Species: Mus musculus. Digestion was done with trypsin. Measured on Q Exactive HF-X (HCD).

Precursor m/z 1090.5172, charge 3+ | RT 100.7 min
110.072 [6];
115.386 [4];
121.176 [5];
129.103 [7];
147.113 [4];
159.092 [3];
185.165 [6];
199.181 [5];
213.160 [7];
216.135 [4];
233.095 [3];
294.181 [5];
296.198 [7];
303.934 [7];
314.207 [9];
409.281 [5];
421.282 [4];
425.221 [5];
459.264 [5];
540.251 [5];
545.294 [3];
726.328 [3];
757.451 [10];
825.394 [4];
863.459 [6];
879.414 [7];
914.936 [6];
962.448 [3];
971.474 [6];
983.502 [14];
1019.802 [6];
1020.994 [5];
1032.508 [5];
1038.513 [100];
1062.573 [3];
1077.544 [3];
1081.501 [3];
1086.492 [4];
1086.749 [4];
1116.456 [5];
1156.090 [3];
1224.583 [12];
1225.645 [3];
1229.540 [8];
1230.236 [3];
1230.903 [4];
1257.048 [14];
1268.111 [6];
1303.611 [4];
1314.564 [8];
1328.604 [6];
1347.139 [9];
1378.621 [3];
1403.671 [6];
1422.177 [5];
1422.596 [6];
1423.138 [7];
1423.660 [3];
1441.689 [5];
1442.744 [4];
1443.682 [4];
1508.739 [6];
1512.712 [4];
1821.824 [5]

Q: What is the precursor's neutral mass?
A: Take the m/z, subtract 1.00728, multiply what remains by 3, and you get 3268.530 Da.

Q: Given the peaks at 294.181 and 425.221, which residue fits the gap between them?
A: For a gap of 131.040, the match is methionine (M), with residue mass 131.040.

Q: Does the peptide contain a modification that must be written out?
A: Yes, it has carbamidomethylation on C12 and carbamidomethylation on C21.

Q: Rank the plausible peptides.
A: LVTISKDPYEAC(cam)DGAHALVIC(cam)TEWDMFK [secure, 99%]

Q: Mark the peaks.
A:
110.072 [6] [H immonium];
115.386 [4] [unassigned];
121.176 [5] [unassigned];
129.103 [7] [y1-18];
147.113 [4] [y1];
159.092 [3] [W immonium];
185.165 [6] [a2];
199.181 [5] [unassigned];
213.160 [7] [b2];
216.135 [4] [unassigned];
233.095 [3] [unassigned];
294.181 [5] [y2];
296.198 [7] [b3-18];
303.934 [7] [unassigned];
314.207 [9] [b3];
409.281 [5] [b4-18];
421.282 [4] [unassigned];
425.221 [5] [y3];
459.264 [5] [unassigned];
540.251 [5] [y4];
545.294 [3] [unassigned];
726.328 [3] [y5];
757.451 [10] [b7];
825.394 [4] [y13^2+];
863.459 [6] [unassigned];
879.414 [7] [b16^2+];
914.936 [6] [b17^2+];
962.448 [3] [unassigned];
971.474 [6] [b18^2+];
983.502 [14] [unassigned];
1019.802 [6] [y26^3+];
1020.994 [5] [b19^2+];
1032.508 [5] [unassigned];
1038.513 [100] [unassigned];
1062.573 [3] [unassigned];
1077.544 [3] [b20^2+];
1081.501 [3] [unassigned];
1086.492 [4] [unassigned];
1086.749 [4] [unassigned];
1116.456 [5] [y8];
1156.090 [3] [unassigned];
1224.583 [12] [unassigned];
1225.645 [3] [unassigned];
1229.540 [8] [y9];
1230.236 [3] [unassigned];
1230.903 [4] [unassigned];
1257.048 [14] [y21^2+];
1268.111 [6] [unassigned];
1303.611 [4] [unassigned];
1314.564 [8] [y22^2+];
1328.604 [6] [y10];
1347.139 [9] [unassigned];
1378.621 [3] [y23^2+];
1403.671 [6] [unassigned];
1422.177 [5] [unassigned];
1422.596 [6] [unassigned];
1423.138 [7] [unassigned];
1423.660 [3] [y11-18];
1441.689 [5] [y11];
1442.744 [4] [unassigned];
1443.682 [4] [unassigned];
1508.739 [6] [unassigned];
1512.712 [4] [y12];
1821.824 [5] [unassigned]